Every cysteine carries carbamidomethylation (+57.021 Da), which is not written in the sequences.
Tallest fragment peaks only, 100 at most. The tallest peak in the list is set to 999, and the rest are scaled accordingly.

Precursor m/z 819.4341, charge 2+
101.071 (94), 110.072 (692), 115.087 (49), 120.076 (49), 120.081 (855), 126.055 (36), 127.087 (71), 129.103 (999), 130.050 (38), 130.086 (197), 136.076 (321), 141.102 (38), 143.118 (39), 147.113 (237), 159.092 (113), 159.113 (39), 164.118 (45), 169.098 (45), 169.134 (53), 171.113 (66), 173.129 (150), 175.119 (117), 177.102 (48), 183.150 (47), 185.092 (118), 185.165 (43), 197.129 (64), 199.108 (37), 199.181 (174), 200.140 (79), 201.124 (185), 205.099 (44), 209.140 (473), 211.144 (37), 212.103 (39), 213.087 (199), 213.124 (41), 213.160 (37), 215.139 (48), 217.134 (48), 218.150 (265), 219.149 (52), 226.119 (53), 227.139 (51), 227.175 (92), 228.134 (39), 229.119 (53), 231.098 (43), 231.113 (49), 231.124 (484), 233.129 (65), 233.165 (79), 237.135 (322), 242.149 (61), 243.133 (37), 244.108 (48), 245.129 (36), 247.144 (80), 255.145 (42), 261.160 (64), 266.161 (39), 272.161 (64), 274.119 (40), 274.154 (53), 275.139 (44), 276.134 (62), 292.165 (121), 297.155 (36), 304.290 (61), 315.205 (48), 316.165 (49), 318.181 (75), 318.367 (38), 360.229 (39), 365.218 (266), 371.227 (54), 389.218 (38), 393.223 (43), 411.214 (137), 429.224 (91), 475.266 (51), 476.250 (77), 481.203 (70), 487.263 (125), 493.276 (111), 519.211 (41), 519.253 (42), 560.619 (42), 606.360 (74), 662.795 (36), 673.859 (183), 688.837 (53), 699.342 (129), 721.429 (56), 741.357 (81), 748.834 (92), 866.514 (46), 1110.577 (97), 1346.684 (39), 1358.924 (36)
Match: YKHVEDLFLQFAK
Probability: 99%
Modified residues: none
Precursor mass error: -4.7 ppm
Cleavages seen: 9 of 12
Measured neutral mass: 1636.854 Da
Order not fixed by the main ion series: Y1-K2, E5-D6, L7-F8
Identified fragments: 101.07 [imm. Q], 110.07 [imm. H], 120.08 [imm. F], 129.10 [y1-H2O], 130.09 [y1-NH3], 136.08 [imm. Y], 147.11 [y1], 200.14 [y2-H2O], 201.12 [y2-NH3], 218.15 [y2], 274.15 [b2-H2O], 275.14 [b2-NH3], 292.17 [b2], 365.22 [y3], 389.22 [internal-FLQ], 411.21 [b3-H2O], 429.22 [b3], 475.27 [y4-H2O], 476.25 [y4-NH3], 481.20 [internal-HVED], 493.28 [y4], 606.36 [y5], 673.86 [y11(2+)], 866.51 [y7], 1110.58 [y9]

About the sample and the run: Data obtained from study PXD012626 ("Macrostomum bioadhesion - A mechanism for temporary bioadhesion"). Sample organism: Macrostomum lignano. Sample details: strain: DV1. The sample was digested using trypsin. Precursors were fragmented using HCD; instrument: Q Exactive.